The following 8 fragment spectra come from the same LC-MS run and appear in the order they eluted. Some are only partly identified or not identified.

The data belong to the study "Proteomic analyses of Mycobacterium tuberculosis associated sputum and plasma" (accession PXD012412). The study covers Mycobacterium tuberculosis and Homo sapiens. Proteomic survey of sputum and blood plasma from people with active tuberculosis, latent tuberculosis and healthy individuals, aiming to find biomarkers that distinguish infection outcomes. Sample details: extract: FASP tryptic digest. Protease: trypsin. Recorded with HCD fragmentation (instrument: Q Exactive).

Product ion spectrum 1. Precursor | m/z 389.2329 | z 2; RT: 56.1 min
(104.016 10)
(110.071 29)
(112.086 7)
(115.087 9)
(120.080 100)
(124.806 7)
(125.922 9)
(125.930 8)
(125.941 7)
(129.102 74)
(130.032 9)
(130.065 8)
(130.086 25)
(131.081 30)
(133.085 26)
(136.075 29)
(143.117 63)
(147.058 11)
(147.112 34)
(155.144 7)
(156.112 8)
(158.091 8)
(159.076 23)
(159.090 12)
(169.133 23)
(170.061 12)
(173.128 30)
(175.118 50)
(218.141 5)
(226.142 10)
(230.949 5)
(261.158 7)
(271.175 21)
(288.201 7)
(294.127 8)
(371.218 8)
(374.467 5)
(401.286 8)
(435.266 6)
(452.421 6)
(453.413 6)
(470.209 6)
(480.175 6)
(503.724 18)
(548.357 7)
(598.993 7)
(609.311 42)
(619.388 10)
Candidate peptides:
1. SAAFLLR (likely, 75%)
2. something else (long shot, 25%)
Annotation: y1 = 175.118, y2 = 288.201, y3 = 401.286, y4 = 548.357, y5 = 619.388, b2 = 159.076, y1-17 = 158.091, y2-17 = 271.175, a2 = 131.081, imm(R-17) = 112.086, imm(F) = 120.080

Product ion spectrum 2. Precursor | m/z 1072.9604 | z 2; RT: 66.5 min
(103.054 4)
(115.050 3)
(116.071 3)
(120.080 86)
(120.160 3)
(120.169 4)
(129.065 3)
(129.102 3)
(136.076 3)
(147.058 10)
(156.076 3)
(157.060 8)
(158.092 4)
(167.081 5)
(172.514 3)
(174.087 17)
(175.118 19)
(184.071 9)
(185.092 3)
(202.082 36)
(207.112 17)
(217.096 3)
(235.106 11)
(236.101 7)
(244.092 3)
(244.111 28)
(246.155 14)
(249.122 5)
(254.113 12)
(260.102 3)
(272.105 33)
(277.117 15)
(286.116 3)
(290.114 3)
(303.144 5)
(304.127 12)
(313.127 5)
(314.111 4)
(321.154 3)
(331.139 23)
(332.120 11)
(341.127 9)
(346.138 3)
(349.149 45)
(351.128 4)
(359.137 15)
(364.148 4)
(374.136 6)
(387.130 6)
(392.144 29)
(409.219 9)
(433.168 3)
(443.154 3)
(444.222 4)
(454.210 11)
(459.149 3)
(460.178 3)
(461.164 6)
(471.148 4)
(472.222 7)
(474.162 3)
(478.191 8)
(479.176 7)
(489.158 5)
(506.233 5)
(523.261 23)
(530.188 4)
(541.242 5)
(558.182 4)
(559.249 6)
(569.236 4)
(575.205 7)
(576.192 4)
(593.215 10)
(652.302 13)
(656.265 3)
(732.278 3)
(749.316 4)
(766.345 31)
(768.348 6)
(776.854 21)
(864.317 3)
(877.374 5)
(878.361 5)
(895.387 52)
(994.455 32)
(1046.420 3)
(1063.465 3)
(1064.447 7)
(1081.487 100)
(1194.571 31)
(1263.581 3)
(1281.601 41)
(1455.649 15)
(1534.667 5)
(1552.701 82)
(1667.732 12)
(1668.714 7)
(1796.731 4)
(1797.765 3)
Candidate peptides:
1. NSFEDPC[Propionamide]SLSVENENYAR (very likely, 90%)
Explained intensity: 84%
Annotation: y1 = 175.118, y2 = 246.155, y3 = 409.219, y4 = 523.261, y5 = 652.302, y6 = 766.345, y7 = 895.387, y8 = 994.455, y9 = 1081.487, y9^2 = 541.242, y10 = 1194.571, y11 = 1281.601, y12 = 1455.649, y13 = 1552.701, y13^2 = 776.854, y14 = 1667.732, b2 = 202.082, b3 = 349.149, b4 = 478.191, b5 = 593.215, b7 = 864.317, y1-17 = 158.092, y4-17 = 506.233, y6-17 = 749.316, y7-18 = 877.374, y7-17 = 878.361, y11-18 = 1263.581, y13-17^2 = 768.348, b2-18 = 184.071, b3-18 = 331.139, b3-17 = 332.120, b4-18 = 460.178, b4-17 = 461.164, b5-18 = 575.205, b5-17 = 576.192, b9-18 = 1046.420, a2 = 174.087, a3 = 321.154, int. SF-28 = 207.112, int. SF-18 = 217.096, int. SF = 235.106, int. EN = 244.092, int. PC[Propionamide]-28 = 244.111, int. FE-28 = 249.122, int. PC[Propionamide] = 272.105, int. FE = 277.117, int. PC[Propionamide]S-18 = 341.127, int. SFE-18 = 346.138, int. PC[Propionamide]S = 359.137, int. SFE = 364.148, int. FED-18 = 374.136, int. DPC[Propionamide] = 387.130, int. FED = 392.144, int. PC[Propionamide]SL = 472.222, int. DPC[Propionamide]S = 474.162, int. SFED = 479.176, int. PC[Propionamide]SLS = 559.249, imm(F) = 120.080, imm(Y) = 136.076

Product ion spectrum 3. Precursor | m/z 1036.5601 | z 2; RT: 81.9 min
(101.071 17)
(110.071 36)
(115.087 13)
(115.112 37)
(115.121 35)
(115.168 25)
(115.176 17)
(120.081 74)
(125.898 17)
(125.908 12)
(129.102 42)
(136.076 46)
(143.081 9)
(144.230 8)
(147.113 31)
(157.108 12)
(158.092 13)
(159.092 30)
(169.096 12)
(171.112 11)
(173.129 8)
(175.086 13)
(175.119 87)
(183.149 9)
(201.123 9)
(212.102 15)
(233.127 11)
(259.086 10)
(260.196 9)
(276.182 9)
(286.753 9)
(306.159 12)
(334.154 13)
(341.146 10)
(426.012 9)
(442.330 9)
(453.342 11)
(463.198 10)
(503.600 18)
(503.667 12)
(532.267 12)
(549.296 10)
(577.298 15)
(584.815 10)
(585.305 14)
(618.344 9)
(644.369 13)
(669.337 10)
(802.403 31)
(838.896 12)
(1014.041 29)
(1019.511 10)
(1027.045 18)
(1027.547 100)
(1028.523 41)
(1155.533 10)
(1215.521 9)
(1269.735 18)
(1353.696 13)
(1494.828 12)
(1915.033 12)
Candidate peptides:
1. RFCGLPQPETVGQLGTVLR isolated at M+1 (toss-up, 60%)
2. something else (toss-up, 40%)
Annotation: y1 = 175.119, y12 = 1269.735, y14 = 1494.828, y18 = 1915.033, b5 = 577.298, b7 = 802.403, b9 = 1028.523, y1-18 = 157.108, y1-17 = 158.092, a2 = 276.182, a5 = 549.296, precursor-18^2 = 1027.045, precursor-17^2 = 1027.547, imm(Q) = 101.071, imm(F) = 120.081

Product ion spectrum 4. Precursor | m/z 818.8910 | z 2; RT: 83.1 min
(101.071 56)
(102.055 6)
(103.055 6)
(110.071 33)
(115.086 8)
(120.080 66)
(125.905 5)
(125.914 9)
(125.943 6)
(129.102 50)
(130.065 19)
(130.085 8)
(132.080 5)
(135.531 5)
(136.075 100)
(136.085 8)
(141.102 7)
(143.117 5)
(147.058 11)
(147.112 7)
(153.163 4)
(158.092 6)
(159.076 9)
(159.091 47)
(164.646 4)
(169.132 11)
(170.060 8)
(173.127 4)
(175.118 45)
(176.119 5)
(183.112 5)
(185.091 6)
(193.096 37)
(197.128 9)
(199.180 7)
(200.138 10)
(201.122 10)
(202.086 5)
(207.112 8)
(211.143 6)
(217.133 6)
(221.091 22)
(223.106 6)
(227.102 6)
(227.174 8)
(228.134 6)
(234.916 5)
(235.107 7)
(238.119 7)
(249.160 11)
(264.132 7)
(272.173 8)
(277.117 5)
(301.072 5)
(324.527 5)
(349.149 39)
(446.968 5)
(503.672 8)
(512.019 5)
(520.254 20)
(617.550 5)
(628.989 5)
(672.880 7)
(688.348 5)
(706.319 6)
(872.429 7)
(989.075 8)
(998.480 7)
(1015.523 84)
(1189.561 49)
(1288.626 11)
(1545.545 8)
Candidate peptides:
1. GYQVCPVLADIECRA (long shot, 35%)
2. something else (likely, 65%)
Annotation: y6 = 706.319, y11 = 1189.561, b2 = 221.091, b3 = 349.149, b12 = 1288.626, y8-18 = 872.429, a2 = 193.096, imm(Q) = 101.071, imm(E) = 102.055, imm(Y) = 136.075

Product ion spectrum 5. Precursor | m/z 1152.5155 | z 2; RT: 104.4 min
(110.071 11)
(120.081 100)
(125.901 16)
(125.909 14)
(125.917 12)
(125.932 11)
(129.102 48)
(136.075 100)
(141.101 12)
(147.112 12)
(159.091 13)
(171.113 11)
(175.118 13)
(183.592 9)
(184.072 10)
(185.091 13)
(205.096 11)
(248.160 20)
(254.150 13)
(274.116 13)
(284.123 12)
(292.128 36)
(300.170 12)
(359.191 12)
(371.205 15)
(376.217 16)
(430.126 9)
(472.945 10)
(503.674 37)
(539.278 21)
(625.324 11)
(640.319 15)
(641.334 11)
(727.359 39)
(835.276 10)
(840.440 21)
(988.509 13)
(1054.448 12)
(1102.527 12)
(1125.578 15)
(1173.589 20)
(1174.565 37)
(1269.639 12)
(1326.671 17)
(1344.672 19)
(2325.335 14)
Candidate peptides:
1. FGSYCPTTCGIADFLSTYQTK isolated at M+1 (near certain, 99%)
Explained intensity: 58%
Annotation: y1 = 147.112, y2 = 248.160, y3 = 376.217, y4 = 539.278, y5 = 640.319, y6 = 727.359, y7 = 840.440, y9 = 1102.527, y10 = 1173.589, b2 = 205.096, b3 = 292.128, y1-18 = 129.102, y3-17 = 359.191, y11-17 = 1269.639, y12-17 = 1326.671, b3-18 = 274.116, int. GI = 171.113, imm(F) = 120.081, imm(Y) = 136.075

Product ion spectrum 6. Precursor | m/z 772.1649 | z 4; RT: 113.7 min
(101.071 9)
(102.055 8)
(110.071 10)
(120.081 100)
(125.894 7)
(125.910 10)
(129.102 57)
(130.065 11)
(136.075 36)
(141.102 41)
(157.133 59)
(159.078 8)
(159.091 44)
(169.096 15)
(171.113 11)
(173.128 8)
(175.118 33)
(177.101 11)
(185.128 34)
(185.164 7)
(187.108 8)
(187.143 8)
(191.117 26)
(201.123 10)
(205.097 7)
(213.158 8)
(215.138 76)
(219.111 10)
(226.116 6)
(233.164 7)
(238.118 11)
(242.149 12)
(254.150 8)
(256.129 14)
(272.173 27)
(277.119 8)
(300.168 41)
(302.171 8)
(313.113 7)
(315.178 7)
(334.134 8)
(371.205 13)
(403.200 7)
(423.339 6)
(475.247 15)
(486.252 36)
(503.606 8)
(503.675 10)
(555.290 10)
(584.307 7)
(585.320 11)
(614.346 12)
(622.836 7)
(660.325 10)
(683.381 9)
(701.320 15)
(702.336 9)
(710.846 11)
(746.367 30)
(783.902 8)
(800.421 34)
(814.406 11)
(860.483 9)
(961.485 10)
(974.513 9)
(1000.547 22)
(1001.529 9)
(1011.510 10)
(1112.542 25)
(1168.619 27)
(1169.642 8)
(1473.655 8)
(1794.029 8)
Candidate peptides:
1. ALGFEAAESSLTKDALVLTPASLWKPSSPV (very likely, 90%)
Explained intensity: 63%
Annotation: y2 = 215.138, y3 = 302.171, y5 = 486.252, y6 = 614.346, y7 = 800.421, y9 = 1000.547, y11 = 1168.619, b2 = 185.128, b3 = 242.149, b7 = 660.325, b14^2 = 710.846, b15^2 = 746.367, y13-17^2 = 683.381, b4-18 = 371.205, b14-17^2 = 702.336, a2 = 157.133, int. PA-28 = 141.102, int. PA = 169.096, int. LG = 171.113, int. SL-28 = 173.128, int. GF-28 = 177.101, int. LV-28 = 185.164, int. SL = 201.123, int. GF = 205.097, int. LV = 213.158, int. PAS-18 = 238.118, int. PAS = 256.129, int. LW-28 = 272.173, int. FE = 277.119, int. LW = 300.168, int. WK = 315.178, int. PASLW = 555.290, imm(E) = 102.055, imm(F) = 120.081, imm(W) = 159.091

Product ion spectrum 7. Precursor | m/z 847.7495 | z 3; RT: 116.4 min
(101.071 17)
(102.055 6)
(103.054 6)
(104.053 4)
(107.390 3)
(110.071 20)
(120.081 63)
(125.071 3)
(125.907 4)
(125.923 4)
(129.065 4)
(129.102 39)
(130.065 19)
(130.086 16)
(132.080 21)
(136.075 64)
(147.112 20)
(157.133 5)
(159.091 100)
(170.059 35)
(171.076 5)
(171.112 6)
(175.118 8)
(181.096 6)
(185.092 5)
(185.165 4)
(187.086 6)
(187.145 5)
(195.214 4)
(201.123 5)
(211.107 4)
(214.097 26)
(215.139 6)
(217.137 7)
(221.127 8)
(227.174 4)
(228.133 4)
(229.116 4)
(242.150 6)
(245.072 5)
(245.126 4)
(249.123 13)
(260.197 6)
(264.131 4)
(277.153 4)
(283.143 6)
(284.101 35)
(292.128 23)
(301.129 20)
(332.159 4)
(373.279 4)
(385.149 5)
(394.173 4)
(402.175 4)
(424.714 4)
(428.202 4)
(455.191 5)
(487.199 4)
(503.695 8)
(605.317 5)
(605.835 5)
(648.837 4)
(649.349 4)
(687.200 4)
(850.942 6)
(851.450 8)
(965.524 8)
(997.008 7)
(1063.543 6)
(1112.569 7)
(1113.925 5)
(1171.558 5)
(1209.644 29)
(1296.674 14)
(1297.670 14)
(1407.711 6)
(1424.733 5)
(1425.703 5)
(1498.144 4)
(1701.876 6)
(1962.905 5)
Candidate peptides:
1. WNTFYQYLQSPFSKFDDLLK isolated at M+1 (toss-up, 45%)
2. WNTFYQ[Deamidated]YLQSPFSKFDDLLK (long shot, 30%)
3. WNTFYQYLQ[Deamidated]SPFSKFDDLLK (long shot, 10%)
Annotation, assuming the first: y1 = 147.112, y2 = 260.197, y3 = 373.279, y3^2 = 187.145, y8 = 965.524, y10 = 1209.644, y11 = 1296.674, y11^2 = 648.837, y12 = 1424.733, y14^2 = 850.942, b2 = 301.129, b3 = 402.175, y1-18 = 129.102, y1-17 = 130.086, y12-17 = 1407.711, b2-17 = 284.101, b3-17 = 385.149, int. SP = 185.092, int. DL-28 = 201.123, int. TF-28 = 221.127, int. LL = 227.174, int. DL = 229.116, int. LQ = 242.150, int. PF = 245.126, int. TF = 249.123, int. YQ-28 = 264.131, int. YL = 277.153, int. YQ = 292.128, int. SPF = 332.159, int. YQY = 455.191, imm(Q) = 101.071, imm(F) = 120.081, imm(Y) = 136.075, imm(W) = 159.091, y14^2 M+1 = 851.450, y11 M+1 = 1297.670

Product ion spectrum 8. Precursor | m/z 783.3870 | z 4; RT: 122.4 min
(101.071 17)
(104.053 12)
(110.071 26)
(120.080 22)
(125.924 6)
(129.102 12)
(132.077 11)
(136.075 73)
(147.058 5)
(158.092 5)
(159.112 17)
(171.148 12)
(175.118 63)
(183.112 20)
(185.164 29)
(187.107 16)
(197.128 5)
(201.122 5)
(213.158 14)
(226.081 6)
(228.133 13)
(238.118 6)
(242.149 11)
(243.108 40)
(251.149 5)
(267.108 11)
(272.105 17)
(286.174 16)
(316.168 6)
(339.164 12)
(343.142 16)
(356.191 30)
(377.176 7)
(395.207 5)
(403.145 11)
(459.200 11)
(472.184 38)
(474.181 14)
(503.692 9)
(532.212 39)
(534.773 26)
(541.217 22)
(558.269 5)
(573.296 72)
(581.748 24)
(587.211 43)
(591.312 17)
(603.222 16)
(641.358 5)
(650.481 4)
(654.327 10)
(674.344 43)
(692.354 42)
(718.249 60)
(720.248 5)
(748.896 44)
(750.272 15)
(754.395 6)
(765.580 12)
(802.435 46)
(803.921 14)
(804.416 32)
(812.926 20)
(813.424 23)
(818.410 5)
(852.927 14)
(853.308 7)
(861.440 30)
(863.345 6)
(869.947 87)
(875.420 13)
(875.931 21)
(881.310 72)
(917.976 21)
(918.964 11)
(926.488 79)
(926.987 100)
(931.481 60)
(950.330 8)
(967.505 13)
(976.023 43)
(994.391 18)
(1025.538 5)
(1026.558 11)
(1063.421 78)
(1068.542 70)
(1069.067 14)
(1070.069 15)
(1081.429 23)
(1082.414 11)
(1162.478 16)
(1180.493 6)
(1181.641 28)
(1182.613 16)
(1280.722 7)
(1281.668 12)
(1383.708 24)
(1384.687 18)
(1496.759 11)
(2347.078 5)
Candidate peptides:
1. MPC[Propionamide]AEDYLSVVLNQLCVLHEKTPVSDR (toss-up, 60%)
2. PMC[Propionamide]AEDYLSVVLNQLCVLHEKTPVSDR (long shot, 5%)
3. something else (long shot, 35%)
Annotation, assuming the first: y1 = 175.118, y3 = 377.176, y5 = 573.296, y6 = 674.344, y7 = 802.435, y8 = 931.481, y9 = 1068.542, y9^2 = 534.773, y10^2 = 591.312, y12 = 1383.708, y12^2 = 692.354, y13^2 = 748.896, y14^2 = 812.926, y15^2 = 869.947, y16^2 = 926.488, y17^2 = 976.023, y19^2 = 1069.067, b3 = 403.145, b4 = 474.181, b5 = 603.222, b6 = 718.249, b7 = 881.310, b8 = 994.391, b9 = 1081.429, b10 = 1180.493, y1-17 = 158.092, y14-18^2 = 803.921, y14-17^2 = 804.416, y15-17^2 = 861.440, y16-17^2 = 917.976, y17-17^2 = 967.505, b9-18 = 1063.421, b10-18 = 1162.478, int. SV-28 = 159.112, int. LS-18 = 183.112, int. VL-28 = 185.164, int. SV = 187.107, int. PV = 197.128, int. LS = 201.122, int. VL = 213.158, int. LN = 228.133, int. QL = 242.149, int. NQ = 243.108, int. LH = 251.149, int. HE = 267.108, int. PC[Propionamide] = 272.105, int. SVV = 286.174, int. LCV = 316.168, int. PC[Propionamide]A = 343.142, int. LNQ = 356.191, int. NQLC = 459.200, int. PC[Propionamide]AE = 472.184, int. PC[Propionamide]AED = 587.211, int. PC[Propionamide]AEDY = 750.272, imm(Q) = 101.071, imm(M) = 104.053, imm(H) = 110.071, imm(Y) = 136.075, y14^2 M+1 = 813.424, y16^2 M+1 = 926.987